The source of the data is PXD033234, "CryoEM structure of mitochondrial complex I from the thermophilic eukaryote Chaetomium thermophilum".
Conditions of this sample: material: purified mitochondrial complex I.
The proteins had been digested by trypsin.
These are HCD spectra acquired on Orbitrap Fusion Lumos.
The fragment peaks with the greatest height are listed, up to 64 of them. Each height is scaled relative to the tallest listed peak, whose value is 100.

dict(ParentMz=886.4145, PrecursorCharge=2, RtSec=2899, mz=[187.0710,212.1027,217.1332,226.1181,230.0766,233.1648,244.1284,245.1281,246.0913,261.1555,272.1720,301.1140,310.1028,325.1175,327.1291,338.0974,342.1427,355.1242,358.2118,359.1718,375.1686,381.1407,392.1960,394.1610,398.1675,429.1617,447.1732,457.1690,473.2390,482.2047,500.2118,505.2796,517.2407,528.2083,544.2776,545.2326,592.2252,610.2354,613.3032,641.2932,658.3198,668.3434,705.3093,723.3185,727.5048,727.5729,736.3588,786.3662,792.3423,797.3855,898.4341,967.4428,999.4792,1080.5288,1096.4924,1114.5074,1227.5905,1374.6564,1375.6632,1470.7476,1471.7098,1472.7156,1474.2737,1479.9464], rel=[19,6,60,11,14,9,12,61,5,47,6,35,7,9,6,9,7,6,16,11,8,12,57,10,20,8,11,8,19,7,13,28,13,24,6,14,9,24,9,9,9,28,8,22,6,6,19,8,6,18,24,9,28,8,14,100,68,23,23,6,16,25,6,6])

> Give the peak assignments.
y9 1114.5074, y10 1227.5905, PF internal 245.1281, PF-CO internal 217.1332, y3 392.1960, y2 261.1555, b3 301.1140, y5 668.3434, y4 505.2796, y8 999.4792, y12 M+1 1472.7156, y7 898.4341, b5-NH3 528.2083, y11 1374.6564, y11 M+1 1375.6632, b4 398.1675, PFID internal 473.2390, y12++ 736.3588, b2 187.0710, y6 797.3855, PFI internal 358.2118, y12 1471.7098, DN internal 230.0766, y9-H2O 1096.4924, b5 545.2326, a5 517.2407, b4-NH3 381.1407, y2-NH3 244.1284, NPF internal 359.1718, DTTE internal 447.1732, TEY internal 394.1610, b6-NH3 641.2932, b6 658.3198, y3-NH3 375.1686, NP internal 212.1027, DNP internal 327.1291, MN internal 246.0913

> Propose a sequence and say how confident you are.
1. ADNPFIDTTEYIMNK	0.99

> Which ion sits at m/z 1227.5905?
The signal at m/z 1227.5905 corresponds to y10, namely the last 10 residues (IDTTEYIMNK), charge 1+.